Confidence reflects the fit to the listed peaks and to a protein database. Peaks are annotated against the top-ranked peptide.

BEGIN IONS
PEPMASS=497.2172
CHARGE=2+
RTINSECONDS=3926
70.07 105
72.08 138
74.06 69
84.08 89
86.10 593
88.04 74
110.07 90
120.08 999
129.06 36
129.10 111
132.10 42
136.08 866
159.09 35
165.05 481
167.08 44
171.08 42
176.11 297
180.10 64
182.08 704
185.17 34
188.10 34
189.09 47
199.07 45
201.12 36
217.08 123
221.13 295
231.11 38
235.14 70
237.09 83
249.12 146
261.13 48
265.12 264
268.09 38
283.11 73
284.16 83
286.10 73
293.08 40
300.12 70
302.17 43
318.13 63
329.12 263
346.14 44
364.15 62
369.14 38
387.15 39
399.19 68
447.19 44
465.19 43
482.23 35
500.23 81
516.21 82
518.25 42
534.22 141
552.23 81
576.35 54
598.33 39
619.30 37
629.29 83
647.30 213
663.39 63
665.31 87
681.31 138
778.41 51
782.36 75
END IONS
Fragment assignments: 182.08: y1 +Y | 329.12: y2 +M[Oxidation] | 249.12: b2 +FT | 364.15: b3 +D | 552.23: b5 +TS | 665.31: b6 +L | 265.12: y2-CH4SO | 681.31: y6-CH4SO | 782.36: y7-CH4SO | 231.11: b2-H2O | 346.14: b3-H2O | 447.19: b4-H2O | 534.22: b5-H2O | 647.30: b6-H2O | 221.13: a2 | 171.08: internal-TS-H2O | 189.09: internal-TS | 199.07: internal-TD-H2O | 201.12: internal-SL | 217.08: internal-TD | 261.13: internal-LM[Oxidation] | 284.16: internal-TSL-H2O | 300.12: internal-TDT-H2O | 302.17: internal-TSL | 318.13: internal-TDT | 74.06: imm(T) | 86.10: imm(L/I) | 88.04: imm(D) | 120.08: imm(F) | 136.08: imm(Y)
Peptide call: FTDTSLM[Oxidation]Y 99%
Formula: C44H64N8O16S; Precursor error: +3.8 ppm; Share of listed intensity explained: 68%; Protein match: Homeobox protein TGIF1 (TGIF1, Q15583); Position in protein: 337-344; Precursor neutral mass: 992.420 Da; Residues the ladder does not order: F1-T2, T4-S5

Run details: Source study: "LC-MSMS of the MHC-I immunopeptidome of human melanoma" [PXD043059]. Organism: Homo sapiens. Experimental condition: extract: MHC class I immunoprecipitated peptides. Protease digestion: not performed. Source instrument: orbitrap.